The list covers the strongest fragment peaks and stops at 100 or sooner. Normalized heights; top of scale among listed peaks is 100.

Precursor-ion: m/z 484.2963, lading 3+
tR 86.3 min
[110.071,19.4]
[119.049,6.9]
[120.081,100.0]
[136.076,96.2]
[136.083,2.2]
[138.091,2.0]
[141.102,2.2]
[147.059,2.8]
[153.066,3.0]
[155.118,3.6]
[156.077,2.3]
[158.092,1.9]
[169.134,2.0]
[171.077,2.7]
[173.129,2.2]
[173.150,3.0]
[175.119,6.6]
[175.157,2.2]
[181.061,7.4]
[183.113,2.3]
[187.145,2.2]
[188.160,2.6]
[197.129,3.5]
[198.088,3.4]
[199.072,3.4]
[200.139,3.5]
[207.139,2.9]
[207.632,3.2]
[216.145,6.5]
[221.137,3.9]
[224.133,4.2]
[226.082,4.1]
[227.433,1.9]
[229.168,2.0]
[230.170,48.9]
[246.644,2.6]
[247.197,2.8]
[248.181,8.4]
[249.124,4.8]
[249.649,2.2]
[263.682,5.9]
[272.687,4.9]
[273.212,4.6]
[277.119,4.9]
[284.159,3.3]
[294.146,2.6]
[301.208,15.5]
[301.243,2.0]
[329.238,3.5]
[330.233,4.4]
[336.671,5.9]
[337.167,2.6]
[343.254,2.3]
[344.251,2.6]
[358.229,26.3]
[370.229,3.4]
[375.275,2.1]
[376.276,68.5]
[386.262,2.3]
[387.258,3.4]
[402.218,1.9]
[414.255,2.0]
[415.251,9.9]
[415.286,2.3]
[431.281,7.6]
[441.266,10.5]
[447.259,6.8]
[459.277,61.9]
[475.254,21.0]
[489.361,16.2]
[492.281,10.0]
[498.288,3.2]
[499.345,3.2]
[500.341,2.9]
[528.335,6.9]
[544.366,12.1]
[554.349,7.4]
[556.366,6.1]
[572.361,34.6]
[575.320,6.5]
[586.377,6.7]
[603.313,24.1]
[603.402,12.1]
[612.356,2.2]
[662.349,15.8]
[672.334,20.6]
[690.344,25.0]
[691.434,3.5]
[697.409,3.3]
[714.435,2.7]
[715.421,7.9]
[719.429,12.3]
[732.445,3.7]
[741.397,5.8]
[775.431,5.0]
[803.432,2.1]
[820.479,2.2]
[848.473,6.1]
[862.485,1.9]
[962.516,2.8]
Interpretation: [TMT6plex]-QTIFENLK[TMT6plex]
How sure: almost certain, 99%
Modified residues: a TMT 6/10/11-plex tag on the N-terminus and a TMT 6/10/11-plex tag on K8 | Precursor error: +5.1 ppm | Intensity explained: 49% | Cleavages seen: 7 of 7 | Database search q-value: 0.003 | Protein: Histone deacetylase 3 (HDAC3, O15379) | Position in protein: 360-367 | Protein's organism: Homo sapiens | Residues the ladder does not order: none
Ions assigned:
120.081,F immonium
376.276,y1
459.277,b2
230.170,whole tag
572.361,b3
358.229,b1
489.361,y2
719.429,b4
544.366,a3
603.402,y3
441.266,b2-18
715.421,y4-17
431.281,a2
554.349,b3-18
586.377,y3-17
848.473,b5
277.119,int(FE)
249.124,int(FE-28)
330.233,a1
732.445,y4
691.434,a4
962.516,b6
714.435,y4-18
820.479,a5
862.485,y5-17

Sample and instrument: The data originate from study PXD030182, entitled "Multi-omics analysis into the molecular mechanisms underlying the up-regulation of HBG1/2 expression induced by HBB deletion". Species: Homo sapiens. The study asks how homozygous knockout of HBB in the human erythroid progenitor cell line HUDEP2 leads to up-regulation of HBG1/2 (fetal globin). Wild-type and HBB-knockout cells (three biological replicates each) were compared by ATAC-seq, RNA-seq, TMT-labelled proteomics and TiO2-enriched phosphoproteomics. Recorded for this sample: strain: HUDEP2; material: cells; mixed conditions: wild type and HBB knockout. The digestion used trypsin. Instrument: LTQ Orbitrap, HCD.